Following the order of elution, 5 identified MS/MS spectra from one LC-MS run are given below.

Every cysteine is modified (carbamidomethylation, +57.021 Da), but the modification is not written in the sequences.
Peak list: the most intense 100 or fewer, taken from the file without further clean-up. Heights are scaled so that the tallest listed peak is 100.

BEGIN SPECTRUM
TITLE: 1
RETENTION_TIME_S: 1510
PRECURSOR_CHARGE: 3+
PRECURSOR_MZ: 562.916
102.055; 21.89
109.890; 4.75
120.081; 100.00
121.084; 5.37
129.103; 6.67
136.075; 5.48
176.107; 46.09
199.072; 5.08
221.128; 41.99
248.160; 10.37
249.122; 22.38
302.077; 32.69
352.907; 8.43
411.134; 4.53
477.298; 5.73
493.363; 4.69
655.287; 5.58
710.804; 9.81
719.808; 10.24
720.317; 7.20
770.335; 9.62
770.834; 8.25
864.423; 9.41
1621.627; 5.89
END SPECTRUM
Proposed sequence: FTEDNSEEEETKTK, probability 90%
Explained peaks:
* 102.06 = imm E
* 120.08 = imm F
* 121.08 = imm F isotope
* 129.10 = y1-18
* 221.13 = a2
* 248.16 = y2
* 249.12 = b2
* 477.30 = y4
* 655.29 = y11^2
* 710.80 = y12-18^2
* 719.81 = y12^2
* 770.34 = y13^2
* 770.83 = y13^2 isotope
* 864.42 = y7

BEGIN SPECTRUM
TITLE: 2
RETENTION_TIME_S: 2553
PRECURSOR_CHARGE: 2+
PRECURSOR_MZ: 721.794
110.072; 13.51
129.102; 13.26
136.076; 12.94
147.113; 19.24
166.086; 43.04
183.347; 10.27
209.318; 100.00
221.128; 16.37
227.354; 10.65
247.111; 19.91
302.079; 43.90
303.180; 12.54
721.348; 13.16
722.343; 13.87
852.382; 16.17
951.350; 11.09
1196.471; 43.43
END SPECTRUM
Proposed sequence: VM(+15.99)DDNGDTFEQR, probability 90%
Explained peaks:
* 247.11 = b2
* 303.18 = y2
* 852.38 = y7
* 1196.47 = y10

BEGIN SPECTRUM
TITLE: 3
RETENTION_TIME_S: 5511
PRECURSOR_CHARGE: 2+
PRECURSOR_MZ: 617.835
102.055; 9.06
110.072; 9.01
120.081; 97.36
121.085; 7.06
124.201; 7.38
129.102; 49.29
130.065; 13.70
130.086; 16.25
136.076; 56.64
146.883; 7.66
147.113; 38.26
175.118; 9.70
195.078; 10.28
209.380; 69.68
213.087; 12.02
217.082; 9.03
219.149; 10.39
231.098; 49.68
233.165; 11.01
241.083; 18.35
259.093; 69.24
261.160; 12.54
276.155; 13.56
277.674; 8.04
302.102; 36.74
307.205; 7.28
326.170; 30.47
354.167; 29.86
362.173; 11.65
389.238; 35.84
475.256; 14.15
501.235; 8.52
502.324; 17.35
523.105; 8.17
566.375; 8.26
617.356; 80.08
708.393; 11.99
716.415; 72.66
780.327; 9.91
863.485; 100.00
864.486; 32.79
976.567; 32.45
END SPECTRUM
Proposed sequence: EEIFVDIIEK, probability 90%
Explained peaks:
* 102.06 = a1
* 120.08 = imm F
* 121.09 = imm F isotope
* 129.10 = y1-18
* 130.09 = y1-17
* 147.11 = y1
* 231.10 = a2
* 233.17 = internal-IF-28
* 241.08 = b2-18
* 259.09 = b2
* 261.16 = internal-IF
* 276.16 = y2
* 354.17 = b3-18
* 362.17 = internal-FVD
* 389.24 = y3
* 475.26 = internal-IFVD
* 501.24 = b4-18
* 502.32 = y4
* 716.42 = y6
* 863.49 = y7
* 864.49 = y7 isotope
* 976.57 = y8

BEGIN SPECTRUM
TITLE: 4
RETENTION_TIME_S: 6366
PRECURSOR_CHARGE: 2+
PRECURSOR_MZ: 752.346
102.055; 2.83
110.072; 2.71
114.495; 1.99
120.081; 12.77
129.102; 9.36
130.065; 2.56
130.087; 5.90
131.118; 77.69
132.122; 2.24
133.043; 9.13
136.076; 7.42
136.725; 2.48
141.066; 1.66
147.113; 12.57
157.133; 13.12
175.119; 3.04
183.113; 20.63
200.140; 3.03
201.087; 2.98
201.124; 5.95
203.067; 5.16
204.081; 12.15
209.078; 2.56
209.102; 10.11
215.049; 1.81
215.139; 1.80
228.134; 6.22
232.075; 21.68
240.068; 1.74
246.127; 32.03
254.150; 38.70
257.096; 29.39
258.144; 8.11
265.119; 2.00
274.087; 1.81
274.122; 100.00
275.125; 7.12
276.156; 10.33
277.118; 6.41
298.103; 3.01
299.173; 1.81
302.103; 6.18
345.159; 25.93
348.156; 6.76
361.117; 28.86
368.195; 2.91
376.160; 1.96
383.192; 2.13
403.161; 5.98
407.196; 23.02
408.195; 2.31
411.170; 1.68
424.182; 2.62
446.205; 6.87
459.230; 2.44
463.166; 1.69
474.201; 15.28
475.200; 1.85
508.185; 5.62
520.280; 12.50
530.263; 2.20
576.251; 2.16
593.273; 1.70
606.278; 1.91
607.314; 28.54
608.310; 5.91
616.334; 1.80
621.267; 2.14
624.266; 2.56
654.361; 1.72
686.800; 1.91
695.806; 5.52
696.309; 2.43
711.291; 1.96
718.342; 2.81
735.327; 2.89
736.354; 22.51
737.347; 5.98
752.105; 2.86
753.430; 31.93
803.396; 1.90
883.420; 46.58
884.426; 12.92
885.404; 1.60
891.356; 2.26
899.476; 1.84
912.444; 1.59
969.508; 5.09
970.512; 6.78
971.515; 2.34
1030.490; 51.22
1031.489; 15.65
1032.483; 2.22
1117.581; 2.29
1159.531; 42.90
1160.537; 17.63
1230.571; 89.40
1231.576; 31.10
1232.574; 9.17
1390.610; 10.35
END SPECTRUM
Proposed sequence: LCAEFFESLMEK, probability 99%
Explained peaks:
* 102.06 = imm E
* 120.08 = imm F
* 129.10 = y1-18
* 130.09 = y1-17
* 133.04 = imm C(cam)
* 147.11 = y1
* 183.11 = internal-SL-18
* 201.09 = internal-AE
* 201.12 = internal-SL
* 204.08 = internal-CA-28
* 232.08 = internal-CA
* 246.13 = a2
* 258.14 = y2-18
* 274.12 = b2
* 275.13 = b2 isotope
* 276.16 = y2
* 277.12 = internal-EF
* 345.16 = b3
* 348.16 = internal-AEF
* 361.12 = internal-CAE
* 407.20 = y3
* 446.21 = a4
* 474.20 = b4
* 475.20 = b4 isotope
* 508.19 = internal-CAEF
* 520.28 = y4
* 593.27 = a5
* 607.31 = y5
* 621.27 = b5
* 686.80 = y11-18^2
* 695.81 = y11^2
* 696.31 = y11^2 isotope
* 718.34 = y6-18
* 736.35 = y6
* 883.42 = y7
* 884.43 = y7 isotope
* 1030.49 = y8
* 1031.49 = y8 isotope
* 1159.53 = y9
* 1160.54 = y9 isotope
* 1230.57 = y10
* 1231.58 = y10 isotope
* 1232.57 = y10 2nd isotope
* 1390.61 = y11

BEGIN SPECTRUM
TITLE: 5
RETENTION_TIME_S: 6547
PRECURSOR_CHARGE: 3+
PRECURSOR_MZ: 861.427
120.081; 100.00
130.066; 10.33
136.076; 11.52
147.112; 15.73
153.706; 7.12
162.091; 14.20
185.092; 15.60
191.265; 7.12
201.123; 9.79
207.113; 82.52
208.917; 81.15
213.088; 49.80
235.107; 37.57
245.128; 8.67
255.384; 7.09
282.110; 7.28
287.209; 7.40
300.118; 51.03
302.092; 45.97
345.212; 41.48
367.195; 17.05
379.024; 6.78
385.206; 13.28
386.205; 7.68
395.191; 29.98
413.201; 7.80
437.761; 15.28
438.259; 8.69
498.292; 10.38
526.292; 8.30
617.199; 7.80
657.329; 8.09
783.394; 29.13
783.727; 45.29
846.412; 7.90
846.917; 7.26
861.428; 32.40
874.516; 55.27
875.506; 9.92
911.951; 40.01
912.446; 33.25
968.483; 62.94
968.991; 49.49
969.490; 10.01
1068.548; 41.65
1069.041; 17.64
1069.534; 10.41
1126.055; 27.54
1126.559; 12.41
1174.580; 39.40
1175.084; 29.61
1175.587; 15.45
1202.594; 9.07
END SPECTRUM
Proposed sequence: FSPDSILMLTEEETDPYRIPTK, probability 90%
Explained peaks:
* 120.08 = imm F
* 136.08 = imm Y
* 147.11 = y1
* 185.09 = internal-SP
* 201.12 = internal-SI
* 207.11 = a2
* 213.09 = internal-PD
* 235.11 = b2
* 282.11 = internal-SPD-18
* 300.12 = internal-SPD
* 345.21 = y3
* 413.20 = internal-PDSI
* 437.76 = y7^2
* 438.26 = y7^2 isotope
* 657.33 = internal-PDSILM
* 783.39 = y20^3
* 783.73 = y20^3 isotope
* 846.41 = y14^2
* 846.92 = y14^2 isotope
* 861.43 = precursor^3
* 874.52 = y7
* 911.95 = y15^2
* 912.45 = y15^2 isotope
* 968.48 = y16^2
* 968.99 = y16^2 isotope
* 969.49 = y16^2 2nd isotope
* 1068.55 = y18^2
* 1069.04 = y18^2 isotope
* 1069.53 = y18^2 2nd isotope
* 1126.06 = y19^2
* 1126.56 = y19^2 isotope
* 1174.58 = y20^2
* 1175.08 = y20^2 isotope
* 1175.59 = y20^2 2nd isotope
* 1202.59 = y10-17

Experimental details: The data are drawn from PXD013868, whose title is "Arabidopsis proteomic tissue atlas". The sample under study is from Arabidopsis thaliana. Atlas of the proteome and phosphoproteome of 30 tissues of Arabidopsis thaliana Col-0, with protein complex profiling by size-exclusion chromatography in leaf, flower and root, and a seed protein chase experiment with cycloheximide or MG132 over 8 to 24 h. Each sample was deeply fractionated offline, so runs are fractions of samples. Protein cleavage by trypsin. Setup: Q Exactive HF, HCD.